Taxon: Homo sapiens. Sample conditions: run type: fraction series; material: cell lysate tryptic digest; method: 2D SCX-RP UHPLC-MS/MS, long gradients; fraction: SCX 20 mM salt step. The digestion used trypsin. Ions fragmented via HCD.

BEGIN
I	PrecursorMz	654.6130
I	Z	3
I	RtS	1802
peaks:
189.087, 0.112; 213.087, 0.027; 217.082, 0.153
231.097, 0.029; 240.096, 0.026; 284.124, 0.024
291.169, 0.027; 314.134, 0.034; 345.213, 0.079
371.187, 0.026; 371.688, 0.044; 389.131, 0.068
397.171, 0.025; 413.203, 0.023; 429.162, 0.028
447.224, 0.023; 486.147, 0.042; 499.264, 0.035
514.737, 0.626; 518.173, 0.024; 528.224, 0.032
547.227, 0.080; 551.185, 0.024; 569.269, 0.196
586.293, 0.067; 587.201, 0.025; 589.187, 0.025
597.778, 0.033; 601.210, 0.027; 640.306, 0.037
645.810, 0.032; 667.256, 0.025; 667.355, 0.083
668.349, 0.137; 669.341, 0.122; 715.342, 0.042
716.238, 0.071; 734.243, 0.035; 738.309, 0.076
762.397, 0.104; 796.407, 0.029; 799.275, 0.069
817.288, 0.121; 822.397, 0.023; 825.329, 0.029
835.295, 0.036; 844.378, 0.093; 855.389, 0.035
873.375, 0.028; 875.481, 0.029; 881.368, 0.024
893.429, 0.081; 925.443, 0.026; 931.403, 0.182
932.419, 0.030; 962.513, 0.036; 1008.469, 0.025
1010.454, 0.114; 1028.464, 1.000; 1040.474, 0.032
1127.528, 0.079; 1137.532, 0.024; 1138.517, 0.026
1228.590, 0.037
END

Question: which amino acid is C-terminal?
That is lysine (K).

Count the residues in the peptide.
Length: 19 residues.

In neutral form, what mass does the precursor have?
It is 1960.817 Da, since (m/z − 1.00728) × 3 gives that value.

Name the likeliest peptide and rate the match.
TDGDDTETVPSEQ(deam)SHASGK
Estimated confidence: 99%

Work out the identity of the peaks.
291.169 -> y3; 499.264 -> y5; 586.293 -> y6; 715.342 -> y7; 844.378 -> y8; 931.403 -> y9; 1028.464 -> y10; 514.737 -> y10++; 1127.528 -> y11; 1228.590 -> y12; 873.375 -> y17++; 217.082 -> b2; 389.131 -> b4; 734.243 -> b7; 835.295 -> b8; 569.269 -> y6-NH3; 1010.454 -> y10-H2O; 486.147 -> b5-H2O; 587.201 -> b6-H2O; 716.238 -> b7-H2O; 817.288 -> b8-H2O; 189.087 -> a2; 213.087 -> TE-H2O internal; 231.097 -> TE internal; 314.134 -> PSE internal; 413.203 -> VPSE internal

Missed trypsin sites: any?
None present.

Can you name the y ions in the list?
y3, y5, y6, y7, y8, y9, y10, y11, y12 and y17.